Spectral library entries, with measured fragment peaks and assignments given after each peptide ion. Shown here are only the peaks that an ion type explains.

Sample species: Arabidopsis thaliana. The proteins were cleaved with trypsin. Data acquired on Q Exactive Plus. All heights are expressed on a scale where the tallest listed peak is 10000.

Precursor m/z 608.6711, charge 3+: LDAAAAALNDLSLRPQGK
- 129.102 | 4321 "y1-H2O"
- 130.086 | 1064 "y1-NH3"
- 143.081 | 4697 "internal-AA"
- 147.113 | 1387 "y1"
- 157.133 | 1990 "internal-AL-CO"
- 185.127 | 1406 "internal-AL"
- 187.070 | 1381 "internal-DA"
- 187.108 | 1207 "y2-NH3"
- 201.123 | 4255 "a2"
- 214.118 | 4895 "internal-AAA"
- 228.134 | 1236 "internal-LN"
- 229.118 | 10000 "b2"
- 258.107 | 2800 "internal-DAA"
- 285.156 | 2101 "internal-AAAA"
- 300.154 | 5264 "b3"
- 329.144 | 2681 "internal-DAAA"
- 343.162 | 1444 "internal-LND"
- 371.192 | 1641 "b4"
- 429.244 | 2142 "y4"
- 564.310 | 1729 "y10++"
- 585.346 | 1647 "y5"
- 620.854 | 2284 "y11++"
- 656.370 | 2202 "y12++"
- 691.891 | 3472 "y13++"
- 698.432 | 1158 "y6"
- 727.409 | 2993 "y14++"
- 762.926 | 1410 "y15++"
- 785.462 | 5796 "y7"
- 898.554 | 3687 "y8"
- 1013.569 | 3755 "y9"
- 1110.598 | 1052 "y10-NH3"
- 1127.612 | 7158 "y10"
- 1240.697 | 2479 "y11"
- 1311.730 | 1649 "y12"
Estimated confidence: 0.99

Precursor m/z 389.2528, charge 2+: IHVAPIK
- 70.066 | 5371 "P immonium"
- 72.081 | 2622 "V immonium"
- 84.081 | 4082 "K-NH3 immonium"
- 86.097 | 9243 "L/I immonium"
- 110.072 | 3684 "H immonium"
- 129.102 | 5029 "y1-H2O"
- 130.086 | 4697 "y1-NH3"
- 147.113 | 7773 "y1"
- 169.097 | 366 "internal-AP"
- 183.149 | 1025 "internal-PI-CO"
- 209.140 | 730 "internal-HV-CO"
- 211.145 | 669 "internal-PI"
- 223.155 | 2023 "a2"
- 237.135 | 1737 "internal-HV"
- 251.150 | 6875 "b2"
- 260.196 | 696 "y2"
- 268.164 | 850 "internal-VAP"
- 282.180 | 307 "internal-API"
- 308.172 | 1117 "internal-HVA"
- 332.711 | 10000 "y6++"
- 339.238 | 286 "y3-H2O"
- 350.218 | 2062 "b3"
- 357.250 | 4949 "y3"
- 381.249 | 248 "internal-VAPI"
- 405.228 | 357 "internal-HVAP"
- 421.256 | 2876 "b4"
- 428.287 | 3030 "y4"
- 490.314 | 627 "a5"
- 518.308 | 1731 "b5"
- 527.355 | 4197 "y5"
- 631.389 | 258 "b6"
- 664.414 | 835 "y6"
Estimated confidence: 0.99

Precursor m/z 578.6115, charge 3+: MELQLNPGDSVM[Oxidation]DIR
- 127.087 | 770 "internal-PG-CO"
- 155.081 | 1338 "internal-PG"
- 175.119 | 2201 "y1"
- 212.103 | 1102 "internal-NP"
- 228.135 | 1082 "internal-LN"
- 233.095 | 3120 "a2"
- 242.150 | 3948 "internal-LQ"
- 261.090 | 6050 "b2"
- 270.108 | 3792 "internal-PGD"
- 288.203 | 10000 "y2"
- 325.186 | 637 "internal-LNP"
- 353.181 | 903 "internal-ELQ-H2O"
- 355.234 | 593 "internal-LQL"
- 357.139 | 858 "internal-PGDS"
- 371.192 | 1223 "internal-ELQ"
- 374.174 | 2603 "b3"
- 403.231 | 1350 "y3"
- 471.241 | 949 "y9-CH4SO++"
- 486.269 | 1879 "y4-CH4SO"
- 494.231 | 768 "y9-H2O++"
- 502.232 | 3389 "b4"
- 503.237 | 4580 "y9++"
- 550.265 | 4170 "y4"
- 585.333 | 1068 "y5-CH4SO"
- 615.317 | 1725 "b5"
- 649.334 | 1242 "y5"
- 672.367 | 1746 "y6-CH4SO"
- 712.335 | 569 "b6-NH3"
- 729.354 | 1464 "b6"
- 736.366 | 2756 "y6"
- 787.394 | 2048 "y7-CH4SO"
- 844.417 | 1854 "y8-CH4SO"
- 851.393 | 2498 "y7"
- 890.406 | 592 "y8-H2O"
- 908.411 | 3088 "y8"
- 941.468 | 2881 "y9-CH4SO"
- 987.464 | 644 "y9-H2O"
- 1005.469 | 3347 "y9"
Estimated confidence: 0.99

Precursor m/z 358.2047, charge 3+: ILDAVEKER
- 84.045 | 194 "E-H2O immonium"
- 84.081 | 256 "K-NH3 immonium"
- 86.097 | 10000 "L/I immonium"
- 88.040 | 159 "D immonium"
- 102.055 | 166 "E immonium"
- 143.118 | 395 "internal-AV-CO"
- 159.076 | 481 "internal-DA-CO"
- 171.113 | 228 "internal-AV"
- 175.119 | 986 "y1"
- 187.071 | 502 "internal-DA"
- 199.180 | 1129 "a2"
- 201.123 | 1426 "internal-LD-CO"
- 227.175 | 177 "b2"
- 229.117 | 1051 "internal-LD"
- 286.138 | 144 "internal-DAV"
- 300.154 | 560 "internal-LDA"
- 304.161 | 241 "y2"
- 330.687 | 518 "y5++"
- 366.205 | 1082 "y6++"
- 415.207 | 106 "y7-NH3++"
- 423.719 | 1146 "y7++"
- 432.256 | 746 "y3"
- 480.261 | 928 "y8++"
- 543.289 | 164 "y4-H2O"
- 561.298 | 1825 "y4"
- 660.365 | 934 "y5"
- 731.402 | 833 "y6"
- 846.429 | 892 "y7"
Estimated confidence: 0.99

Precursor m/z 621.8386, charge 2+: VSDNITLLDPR
- 86.097 | 1581 "L/I immonium"
- 87.055 | 192 "N immonium"
- 159.112 | 572 "a2"
- 169.097 | 250 "b2-H2O"
- 175.119 | 791 "y1"
- 187.107 | 507 "b2"
- 187.144 | 239 "internal-IT-CO"
- 199.180 | 177 "internal-LL-CO"
- 200.138 | 215 "internal-NI-CO"
- 202.082 | 158 "internal-DN-CO"
- 203.067 | 148 "internal-SD"
- 215.138 | 234 "internal-IT"
- 227.175 | 205 "internal-LL"
- 228.133 | 253 "internal-NI"
- 230.076 | 409 "internal-DN"
- 255.144 | 277 "y2-NH3"
- 272.171 | 10000 "y2"
- 284.123 | 156 "b3-H2O"
- 302.131 | 153 "b3"
- 317.109 | 580 "internal-SDN"
- 387.198 | 256 "y3"
- 388.185 | 183 "a4"
- 399.147 | 181 "b4-NH3"
- 416.177 | 638 "b4"
- 430.192 | 280 "internal-SDNI"
- 500.282 | 232 "y4"
- 501.267 | 395 "a5"
- 529.261 | 354 "b5"
- 613.278 | 138 "b6-NH3"
- 613.370 | 573 "y5"
- 714.413 | 2258 "y6"
- 827.492 | 391 "y7"
- 941.534 | 341 "y8"
- 1056.565 | 219 "y9"
- 1143.595 | 358 "y10"
Estimated confidence: 0.99